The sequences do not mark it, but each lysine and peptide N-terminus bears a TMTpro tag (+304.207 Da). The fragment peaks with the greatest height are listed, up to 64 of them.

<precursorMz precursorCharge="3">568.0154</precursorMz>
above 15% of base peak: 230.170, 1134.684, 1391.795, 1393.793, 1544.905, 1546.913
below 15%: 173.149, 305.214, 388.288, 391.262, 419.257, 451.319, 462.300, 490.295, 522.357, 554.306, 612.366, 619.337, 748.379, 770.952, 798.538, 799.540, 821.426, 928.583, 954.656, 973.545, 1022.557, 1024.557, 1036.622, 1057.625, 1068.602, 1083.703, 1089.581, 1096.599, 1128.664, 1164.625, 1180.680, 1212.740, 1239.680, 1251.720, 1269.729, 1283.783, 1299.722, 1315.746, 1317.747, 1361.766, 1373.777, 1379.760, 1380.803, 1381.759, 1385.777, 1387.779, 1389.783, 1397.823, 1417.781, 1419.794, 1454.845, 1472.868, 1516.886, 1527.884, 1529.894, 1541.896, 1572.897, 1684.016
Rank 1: NAEEKAK
Confidence in the match: 90%
Alternative assignments: none
PTMs: only the fixed ones
Formula: C56[13C]21H131N13[15N]6O22
Calculated monoisotopic mass: 1701.0243 Da
Error: +0.1 ppm
Intensity explained: 16%
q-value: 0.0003
Stretches of unproven order: none
Peak labels: 451.319 y1, 305.214 tag ion, 522.357 y2, 419.257 b1, 619.337 b3, 748.379 b4, 954.656 y3, 1180.680 b5, 1083.703 y4, 1283.783 y6, 490.295 b2, 1251.720 b6, 1212.740 y5, 462.300 a2, 391.262 a1

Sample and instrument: The biological material was derived from Mus musculus. Recorded for this sample: strain: C57BL/6J; genotype: wild type; mixed in run: ages 6, 15, 24 and 30 months. Enzyme used for proteolysis: trypsin. Run on Orbitrap Fusion Lumos.